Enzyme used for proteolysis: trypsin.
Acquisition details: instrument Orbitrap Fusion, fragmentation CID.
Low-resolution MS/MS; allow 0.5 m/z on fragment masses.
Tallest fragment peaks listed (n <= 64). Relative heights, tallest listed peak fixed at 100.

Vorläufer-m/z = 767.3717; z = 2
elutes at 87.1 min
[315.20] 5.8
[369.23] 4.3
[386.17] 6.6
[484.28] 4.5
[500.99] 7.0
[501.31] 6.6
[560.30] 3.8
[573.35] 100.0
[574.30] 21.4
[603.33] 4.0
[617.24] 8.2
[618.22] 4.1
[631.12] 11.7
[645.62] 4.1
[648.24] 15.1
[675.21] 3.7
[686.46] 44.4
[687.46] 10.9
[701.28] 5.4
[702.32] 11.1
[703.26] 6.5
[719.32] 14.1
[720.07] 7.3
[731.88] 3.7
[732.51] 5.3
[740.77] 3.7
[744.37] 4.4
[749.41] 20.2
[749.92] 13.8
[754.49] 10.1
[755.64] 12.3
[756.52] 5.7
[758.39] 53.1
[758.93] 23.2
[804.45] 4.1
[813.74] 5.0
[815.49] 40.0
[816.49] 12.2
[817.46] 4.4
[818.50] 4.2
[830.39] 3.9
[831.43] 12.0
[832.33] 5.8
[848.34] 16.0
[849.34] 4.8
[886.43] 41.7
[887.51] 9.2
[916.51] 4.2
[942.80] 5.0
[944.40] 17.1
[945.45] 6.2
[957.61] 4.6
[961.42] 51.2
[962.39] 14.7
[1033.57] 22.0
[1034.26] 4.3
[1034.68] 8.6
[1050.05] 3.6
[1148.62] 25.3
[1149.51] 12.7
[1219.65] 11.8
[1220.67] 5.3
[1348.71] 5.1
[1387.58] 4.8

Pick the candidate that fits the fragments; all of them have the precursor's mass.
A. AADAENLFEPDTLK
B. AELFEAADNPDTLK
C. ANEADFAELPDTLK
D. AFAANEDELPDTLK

Option: C; peptide: ANEADFAELPDTLK. Matches among the b and y ions: 9 for A, 8 for B, 18 for C and 8 for D.

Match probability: 0.99
Fragment ions: 573.35 [y5], 686.46 [y6], 815.49 [y7], 886.43 [y8], 1033.57 [y9], 1148.62 [y10], 1219.65 [y11], 1348.71 [y12], 731.88 [y13++], 315.20 [b3], 386.17 [b4], 501.31 [b5], 648.24 [b6], 719.32 [b7], 848.34 [b8], 961.42 [b9], 1387.58 [b13], 369.23 [b4-NH3], 484.28 [b5-NH3], 631.12 [b6-NH3], 701.28 [b7-H2O], 702.32 [b7-NH3], 830.39 [b8-H2O], 831.43 [b8-NH3], 944.40 [b9-NH3], 758.39 [precursor-H2O++], 574.30 [y5 isotope], 687.46 [y6 isotope], 703.26 [b7-NH3 isotope], 816.49 [y7 isotope], 832.33 [b8-NH3 isotope], 849.34 [b8 isotope], 887.51 [y8 isotope], 945.45 [b9-NH3 isotope], 962.39 [b9 isotope], 1149.51 [y10 isotope], 1220.67 [y11 isotope]